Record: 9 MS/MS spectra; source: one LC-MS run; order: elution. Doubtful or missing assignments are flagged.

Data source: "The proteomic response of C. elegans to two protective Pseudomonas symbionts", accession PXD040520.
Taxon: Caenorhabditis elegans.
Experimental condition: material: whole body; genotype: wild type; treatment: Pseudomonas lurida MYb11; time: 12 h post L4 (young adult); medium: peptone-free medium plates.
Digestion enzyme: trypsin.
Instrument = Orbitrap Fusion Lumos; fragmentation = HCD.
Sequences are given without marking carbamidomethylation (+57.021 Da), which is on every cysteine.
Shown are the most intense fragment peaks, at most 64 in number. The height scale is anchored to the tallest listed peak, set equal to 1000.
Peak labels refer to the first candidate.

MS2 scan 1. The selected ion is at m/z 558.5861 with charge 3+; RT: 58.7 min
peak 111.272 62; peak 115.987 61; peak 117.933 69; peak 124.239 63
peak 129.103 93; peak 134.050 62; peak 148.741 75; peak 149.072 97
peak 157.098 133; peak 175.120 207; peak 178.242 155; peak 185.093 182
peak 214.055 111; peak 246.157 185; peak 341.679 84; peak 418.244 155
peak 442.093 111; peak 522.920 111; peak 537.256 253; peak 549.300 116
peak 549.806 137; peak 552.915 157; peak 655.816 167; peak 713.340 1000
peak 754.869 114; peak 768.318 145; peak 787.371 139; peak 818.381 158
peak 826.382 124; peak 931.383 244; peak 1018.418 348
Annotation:
175.120: y1
418.244: y4
655.816: y11²⁺
713.340: y12²⁺
185.093: b2-CH4SO
537.256: prec-CH4SO³⁺
552.915: prec-NH3³⁺
Candidate sequences:
#1 TM[Oxidation]DLDRTDYEGSVR - probable, 85%
Mass error: +0.1 ppm
Measured neutral mass: 1672.736 Da
Order taken from the database: T1-M2, L4-E10, G11-V13

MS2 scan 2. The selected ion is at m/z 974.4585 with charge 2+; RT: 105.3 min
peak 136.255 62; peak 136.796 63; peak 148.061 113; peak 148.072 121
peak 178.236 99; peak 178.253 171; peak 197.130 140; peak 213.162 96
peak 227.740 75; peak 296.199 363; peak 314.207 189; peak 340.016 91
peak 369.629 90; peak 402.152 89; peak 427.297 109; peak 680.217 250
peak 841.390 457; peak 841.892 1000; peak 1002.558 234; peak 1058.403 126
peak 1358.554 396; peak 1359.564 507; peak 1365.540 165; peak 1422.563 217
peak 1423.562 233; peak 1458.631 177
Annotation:
1058.403: y10
1365.540: y13
1422.563: y14
314.207: b3
427.297: b4
1358.554: y14-CH4SO
197.130: b2-H2O
296.199: b3-H2O
1359.564: y14-CH4SO isotope
1423.562: y14 isotope
Candidate sequences:
#1 ITVLVGGSYGAGNYGM[Oxidation]CGR - probable, 90%
Mass error: +2.3 ppm
Measured neutral mass: 1946.902 Da
Order taken from the database: I1-V3, G7-Y9, G10-R19

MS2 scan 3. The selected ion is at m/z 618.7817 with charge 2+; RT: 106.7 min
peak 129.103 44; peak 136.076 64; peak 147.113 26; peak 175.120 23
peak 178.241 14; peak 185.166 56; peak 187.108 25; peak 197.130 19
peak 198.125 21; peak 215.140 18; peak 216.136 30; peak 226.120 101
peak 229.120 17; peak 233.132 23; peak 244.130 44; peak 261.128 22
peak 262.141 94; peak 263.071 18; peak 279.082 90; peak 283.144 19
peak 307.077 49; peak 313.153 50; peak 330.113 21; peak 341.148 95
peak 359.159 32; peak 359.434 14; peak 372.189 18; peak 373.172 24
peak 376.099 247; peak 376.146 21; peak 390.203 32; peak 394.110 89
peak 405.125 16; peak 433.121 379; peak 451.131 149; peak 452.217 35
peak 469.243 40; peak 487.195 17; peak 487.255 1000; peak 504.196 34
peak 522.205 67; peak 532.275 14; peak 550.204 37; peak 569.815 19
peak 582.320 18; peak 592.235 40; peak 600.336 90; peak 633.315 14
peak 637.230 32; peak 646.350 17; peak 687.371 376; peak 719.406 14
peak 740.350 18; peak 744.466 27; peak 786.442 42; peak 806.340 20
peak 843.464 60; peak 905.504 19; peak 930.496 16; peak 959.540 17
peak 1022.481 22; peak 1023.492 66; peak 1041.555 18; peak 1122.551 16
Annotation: no ion series assigned
Candidate sequences: none found
Measured neutral mass: 1235.549 Da

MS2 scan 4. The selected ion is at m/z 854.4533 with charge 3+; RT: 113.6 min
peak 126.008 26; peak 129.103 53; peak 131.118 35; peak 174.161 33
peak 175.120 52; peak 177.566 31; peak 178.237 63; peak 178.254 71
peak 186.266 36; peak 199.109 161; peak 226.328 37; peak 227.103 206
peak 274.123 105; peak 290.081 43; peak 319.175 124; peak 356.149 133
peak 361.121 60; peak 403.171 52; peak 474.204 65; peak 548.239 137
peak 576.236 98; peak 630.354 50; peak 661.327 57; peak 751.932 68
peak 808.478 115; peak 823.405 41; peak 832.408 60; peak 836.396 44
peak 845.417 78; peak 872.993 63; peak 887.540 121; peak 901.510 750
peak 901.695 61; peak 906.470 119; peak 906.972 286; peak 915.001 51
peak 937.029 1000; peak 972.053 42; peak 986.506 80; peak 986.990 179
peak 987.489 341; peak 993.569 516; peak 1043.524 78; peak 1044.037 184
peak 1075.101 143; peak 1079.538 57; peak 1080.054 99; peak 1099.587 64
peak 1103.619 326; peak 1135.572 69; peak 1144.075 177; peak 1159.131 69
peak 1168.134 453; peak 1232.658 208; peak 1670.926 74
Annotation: no ion series assigned
Candidate sequences: unassigned
Measured neutral mass: 2560.338 Da

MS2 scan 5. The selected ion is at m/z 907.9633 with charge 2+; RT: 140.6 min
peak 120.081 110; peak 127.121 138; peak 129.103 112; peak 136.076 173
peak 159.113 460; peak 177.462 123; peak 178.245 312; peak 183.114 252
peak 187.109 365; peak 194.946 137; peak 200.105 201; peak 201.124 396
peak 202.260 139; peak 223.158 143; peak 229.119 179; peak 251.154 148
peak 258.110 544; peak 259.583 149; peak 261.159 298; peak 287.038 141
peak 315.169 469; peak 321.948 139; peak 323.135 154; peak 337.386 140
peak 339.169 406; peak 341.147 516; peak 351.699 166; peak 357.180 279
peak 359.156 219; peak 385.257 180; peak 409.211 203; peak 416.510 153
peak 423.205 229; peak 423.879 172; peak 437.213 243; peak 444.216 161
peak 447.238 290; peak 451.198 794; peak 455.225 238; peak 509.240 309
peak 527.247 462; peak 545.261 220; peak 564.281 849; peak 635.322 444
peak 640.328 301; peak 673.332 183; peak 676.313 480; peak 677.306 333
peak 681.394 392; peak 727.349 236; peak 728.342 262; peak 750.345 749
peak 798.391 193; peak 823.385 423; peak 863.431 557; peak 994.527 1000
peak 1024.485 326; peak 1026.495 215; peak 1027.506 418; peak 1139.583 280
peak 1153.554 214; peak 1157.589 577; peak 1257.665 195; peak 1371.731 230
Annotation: no ion series assigned
Candidate sequences: none found
Measured neutral mass: 1813.912 Da

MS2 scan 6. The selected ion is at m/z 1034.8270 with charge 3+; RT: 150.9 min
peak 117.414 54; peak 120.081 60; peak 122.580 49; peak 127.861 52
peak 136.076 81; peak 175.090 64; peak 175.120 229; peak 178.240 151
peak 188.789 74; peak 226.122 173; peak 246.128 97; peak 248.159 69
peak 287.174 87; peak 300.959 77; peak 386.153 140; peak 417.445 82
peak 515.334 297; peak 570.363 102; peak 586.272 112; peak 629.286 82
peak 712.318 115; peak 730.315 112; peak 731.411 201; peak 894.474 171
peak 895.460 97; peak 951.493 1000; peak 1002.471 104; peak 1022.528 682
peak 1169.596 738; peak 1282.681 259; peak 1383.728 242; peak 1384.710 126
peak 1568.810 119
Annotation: no ion series assigned
Candidate sequences: unassigned
Measured neutral mass: 3101.459 Da

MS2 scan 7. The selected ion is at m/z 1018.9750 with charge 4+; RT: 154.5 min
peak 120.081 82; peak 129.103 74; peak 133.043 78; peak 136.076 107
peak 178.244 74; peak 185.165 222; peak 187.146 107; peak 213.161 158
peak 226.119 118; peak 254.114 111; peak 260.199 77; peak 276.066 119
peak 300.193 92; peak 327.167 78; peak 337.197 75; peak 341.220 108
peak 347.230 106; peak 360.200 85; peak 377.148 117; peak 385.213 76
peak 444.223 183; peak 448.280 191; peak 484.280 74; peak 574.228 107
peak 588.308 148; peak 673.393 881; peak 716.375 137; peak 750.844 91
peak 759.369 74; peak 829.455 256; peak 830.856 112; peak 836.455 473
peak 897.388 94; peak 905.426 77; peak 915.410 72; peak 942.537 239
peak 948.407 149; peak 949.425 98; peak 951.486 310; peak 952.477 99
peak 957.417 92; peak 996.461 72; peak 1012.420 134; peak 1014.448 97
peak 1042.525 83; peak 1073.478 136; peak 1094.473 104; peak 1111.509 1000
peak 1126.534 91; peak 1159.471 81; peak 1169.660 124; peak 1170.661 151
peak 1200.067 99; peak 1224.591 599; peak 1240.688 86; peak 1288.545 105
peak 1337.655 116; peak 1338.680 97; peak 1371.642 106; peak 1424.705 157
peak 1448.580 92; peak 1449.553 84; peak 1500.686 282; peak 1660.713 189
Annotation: no ion series assigned
Candidate sequences: unknown
Measured neutral mass: 4071.871 Da

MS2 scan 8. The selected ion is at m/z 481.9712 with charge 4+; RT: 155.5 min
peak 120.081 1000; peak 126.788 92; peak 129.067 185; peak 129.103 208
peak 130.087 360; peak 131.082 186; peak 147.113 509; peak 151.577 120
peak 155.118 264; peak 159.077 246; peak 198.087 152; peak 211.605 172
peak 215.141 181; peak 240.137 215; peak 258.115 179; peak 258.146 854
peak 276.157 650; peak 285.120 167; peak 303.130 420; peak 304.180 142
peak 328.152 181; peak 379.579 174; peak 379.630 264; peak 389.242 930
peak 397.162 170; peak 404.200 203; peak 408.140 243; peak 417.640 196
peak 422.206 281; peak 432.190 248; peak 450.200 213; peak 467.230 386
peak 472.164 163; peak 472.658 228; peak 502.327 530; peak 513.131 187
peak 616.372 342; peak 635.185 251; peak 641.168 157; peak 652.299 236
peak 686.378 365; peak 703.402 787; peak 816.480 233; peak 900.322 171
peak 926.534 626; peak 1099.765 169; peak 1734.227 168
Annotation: no ion series assigned
Candidate sequences: no peptide assigned
Measured neutral mass: 1923.856 Da

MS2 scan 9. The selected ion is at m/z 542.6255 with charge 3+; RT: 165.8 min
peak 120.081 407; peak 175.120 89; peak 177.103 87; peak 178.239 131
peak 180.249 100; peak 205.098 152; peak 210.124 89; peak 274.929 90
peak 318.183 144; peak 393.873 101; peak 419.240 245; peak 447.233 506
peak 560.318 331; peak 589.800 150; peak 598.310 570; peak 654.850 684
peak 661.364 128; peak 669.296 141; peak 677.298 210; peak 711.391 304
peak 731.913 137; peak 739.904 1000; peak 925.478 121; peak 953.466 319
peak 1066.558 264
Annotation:
175.120: y1
598.310: y10²⁺
654.850: y11²⁺
711.391: y12²⁺
205.098: b2
318.183: b3
589.800: y10-NH3²⁺
177.103: a2
120.081: Imm-F
Candidate sequences:
#1 GFLIASKWVMGNFR - probable, 90%
Mass error: -0.1 ppm
Measured neutral mass: 1624.855 Da
Order taken from the database: G1-F2, A5-F13